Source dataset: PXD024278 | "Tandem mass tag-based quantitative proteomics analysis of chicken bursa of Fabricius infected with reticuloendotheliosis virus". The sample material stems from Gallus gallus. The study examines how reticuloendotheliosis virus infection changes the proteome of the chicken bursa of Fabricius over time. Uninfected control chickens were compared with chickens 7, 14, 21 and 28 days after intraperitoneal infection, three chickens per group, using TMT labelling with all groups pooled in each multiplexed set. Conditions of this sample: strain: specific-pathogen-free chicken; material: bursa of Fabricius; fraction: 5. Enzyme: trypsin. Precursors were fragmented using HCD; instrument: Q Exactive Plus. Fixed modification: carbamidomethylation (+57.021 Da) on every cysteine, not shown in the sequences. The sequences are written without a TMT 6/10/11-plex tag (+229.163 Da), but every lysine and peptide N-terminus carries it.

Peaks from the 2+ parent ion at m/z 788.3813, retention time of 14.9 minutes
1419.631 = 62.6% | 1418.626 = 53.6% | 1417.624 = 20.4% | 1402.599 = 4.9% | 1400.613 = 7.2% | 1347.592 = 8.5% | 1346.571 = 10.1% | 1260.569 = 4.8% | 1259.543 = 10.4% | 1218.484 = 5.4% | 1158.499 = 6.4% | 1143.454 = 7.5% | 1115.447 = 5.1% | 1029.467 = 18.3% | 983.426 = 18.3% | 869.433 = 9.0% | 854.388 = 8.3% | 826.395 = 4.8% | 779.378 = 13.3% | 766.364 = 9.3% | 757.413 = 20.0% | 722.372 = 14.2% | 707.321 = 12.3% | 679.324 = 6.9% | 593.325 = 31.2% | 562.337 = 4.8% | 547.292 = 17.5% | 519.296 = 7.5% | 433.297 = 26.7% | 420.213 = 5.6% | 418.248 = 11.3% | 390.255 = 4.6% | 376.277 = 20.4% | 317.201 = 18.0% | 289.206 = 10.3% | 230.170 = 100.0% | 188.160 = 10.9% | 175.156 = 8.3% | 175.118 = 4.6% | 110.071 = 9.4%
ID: STECFECGK
Probability: 99%
Modified residues: only the fixed ones
Calculated mass: 1574.7475 Da
Precursor mass error: +0.4 ppm
Share of listed intensity explained: 60%
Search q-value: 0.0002
Protein: Zinc finger protein 516 (ZNF516, A0A8V0XYX3)
Protein positions: 543-551
Order not shown by the fragments: none
Matched peaks: {"cleaved tag": 230.170, "a1": 289.206, "b1": 317.201, "y1": 376.277, "a2": 390.255, "b2": 418.248, "y2": 433.297, "a3": 519.296, "b3": 547.292, "y3": 593.325, "a4": 679.324, "b4": 707.321, "y4": 722.372, "precursor-H2O 2+": 779.378, "a5": 826.395, "b5": 854.388, "y5": 869.433, "b6": 983.426, "y6": 1029.467, "b7": 1143.454, "y7": 1158.499, "y8": 1259.543}